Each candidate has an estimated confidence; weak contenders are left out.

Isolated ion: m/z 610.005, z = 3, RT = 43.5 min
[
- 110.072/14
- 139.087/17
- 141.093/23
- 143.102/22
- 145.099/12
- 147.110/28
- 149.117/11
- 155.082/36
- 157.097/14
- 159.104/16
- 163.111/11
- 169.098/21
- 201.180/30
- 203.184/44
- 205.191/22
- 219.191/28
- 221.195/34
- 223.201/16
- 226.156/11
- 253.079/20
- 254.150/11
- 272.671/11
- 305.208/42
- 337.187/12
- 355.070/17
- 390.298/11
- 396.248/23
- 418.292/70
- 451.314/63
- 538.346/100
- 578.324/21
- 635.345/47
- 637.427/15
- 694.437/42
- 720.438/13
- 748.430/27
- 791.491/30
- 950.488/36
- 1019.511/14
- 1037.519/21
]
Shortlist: {"[iTRAQ8plex]-IC[Carbamidomethyl]GLSDSPGVSK[iTRAQ8plex]": "confident"}
Theoretical neutral mass: 1827.0022 Da | Explained intensity: 55% | Precursor neutral mass: 1826.993 Da | Peptide ends: one end was not made by the enzyme | Residues whose order the peaks leave open: S5-D6, G9-V10
Marked peaks: int(PG) 155.082, int(GV) 157.097, int(PGV) 254.150, a1 390.298, y5²⁺ 396.248, b1 418.292, y1 451.314, y2 538.346, b2 578.324, b3 635.345, y4 694.437, a4 720.438, b4 748.430, y5 791.491, b6 950.488, b7-H2O 1019.511, b7 1037.519

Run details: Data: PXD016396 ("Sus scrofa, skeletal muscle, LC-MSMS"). The sample comes from Sus scrofa domesticus. Recorded for this sample: run type: fraction series; strain: Duroc x Landrace x Large White crossbred; material: longissimus dorsi skeletal muscle; multiplexed diets: control (1.31% lysine), lysine deficiency (0.83% lysine), lysine rescue, pooled reference; fraction: 14. For digestion, trypsin was used. The peptide ions were fragmented by HCD; the mass spectrometer was Orbitrap Fusion.